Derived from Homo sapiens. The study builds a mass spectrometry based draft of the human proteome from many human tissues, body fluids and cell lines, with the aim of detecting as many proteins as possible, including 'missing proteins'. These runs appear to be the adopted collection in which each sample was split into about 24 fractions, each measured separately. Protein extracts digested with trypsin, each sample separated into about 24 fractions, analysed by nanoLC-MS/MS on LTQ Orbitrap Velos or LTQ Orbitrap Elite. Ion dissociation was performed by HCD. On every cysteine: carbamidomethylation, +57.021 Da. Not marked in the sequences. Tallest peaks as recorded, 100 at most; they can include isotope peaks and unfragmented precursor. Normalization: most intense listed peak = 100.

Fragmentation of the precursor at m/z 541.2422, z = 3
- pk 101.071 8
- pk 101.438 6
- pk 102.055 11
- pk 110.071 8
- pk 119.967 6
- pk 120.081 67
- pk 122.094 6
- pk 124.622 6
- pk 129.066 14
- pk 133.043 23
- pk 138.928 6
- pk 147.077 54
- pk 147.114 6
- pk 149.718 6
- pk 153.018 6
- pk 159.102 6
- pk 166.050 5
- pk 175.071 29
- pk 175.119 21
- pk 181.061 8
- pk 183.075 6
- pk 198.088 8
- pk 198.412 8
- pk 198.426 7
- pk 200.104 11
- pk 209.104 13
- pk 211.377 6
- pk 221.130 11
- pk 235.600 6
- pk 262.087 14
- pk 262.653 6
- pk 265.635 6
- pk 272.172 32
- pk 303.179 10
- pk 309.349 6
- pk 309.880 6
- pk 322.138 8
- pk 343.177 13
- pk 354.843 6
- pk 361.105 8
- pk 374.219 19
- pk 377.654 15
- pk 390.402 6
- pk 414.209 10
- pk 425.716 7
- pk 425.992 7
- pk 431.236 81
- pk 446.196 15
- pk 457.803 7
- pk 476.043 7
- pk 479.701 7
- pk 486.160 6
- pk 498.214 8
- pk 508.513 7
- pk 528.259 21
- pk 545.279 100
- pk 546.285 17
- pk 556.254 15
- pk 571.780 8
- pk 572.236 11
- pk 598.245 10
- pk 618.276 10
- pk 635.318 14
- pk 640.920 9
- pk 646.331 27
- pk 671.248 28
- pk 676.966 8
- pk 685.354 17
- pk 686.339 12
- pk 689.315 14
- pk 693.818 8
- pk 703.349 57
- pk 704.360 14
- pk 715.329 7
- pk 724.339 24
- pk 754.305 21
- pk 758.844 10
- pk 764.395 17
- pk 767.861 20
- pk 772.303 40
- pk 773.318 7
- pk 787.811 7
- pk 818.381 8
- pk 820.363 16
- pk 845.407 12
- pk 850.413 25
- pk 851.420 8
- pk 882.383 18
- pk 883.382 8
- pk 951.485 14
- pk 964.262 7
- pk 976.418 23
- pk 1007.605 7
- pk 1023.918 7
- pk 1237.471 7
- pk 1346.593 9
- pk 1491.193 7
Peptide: SSCQHATFGTNGAQR
How sure: firm, 99%
PTMs: only the fixed ones; Calculated monoisotopic mass: 1620.7063 Da; Cleavages seen: 10 of 14; Source protein: Histidine-rich glycoprotein (HRG, P04196); Species: Homo sapiens; Measured neutral mass: 1620.705 Da; Order not shown by the fragments: C3-A6
Ions assigned: imm(Q) at 101.071 | imm(H) at 110.071 | imm(F) at 120.081 | int GA at 129.066 | imm(C(cam)) at 133.043 | a2 at 147.077 | b2 at 175.071 | y1 at 175.119 | int AQ at 200.104 | int HA at 209.104 | y2 at 303.179 | y7-H2O²⁺ at 343.177 | y3 at 374.219 | b7-H2O²⁺ at 377.654 | y4-NH3 at 414.209 | y8²⁺ at 425.716 | y4 at 431.236 | b9-H2O²⁺ at 479.701 | y5-NH3 at 528.259 | y5 at 545.279 | y5 isotope at 546.285 | y11-NH3²⁺ at 571.780 | y12-H2O²⁺ at 635.318 | y6 at 646.331 | b6 at 671.248 | y7 at 703.349 | y13-H2O²⁺ at 715.329 | y13²⁺ at 724.339 | b7-H2O at 754.305 | y14-H2O²⁺ at 758.844 | b7 at 772.303 | y8 at 850.413 | y8 isotope at 851.420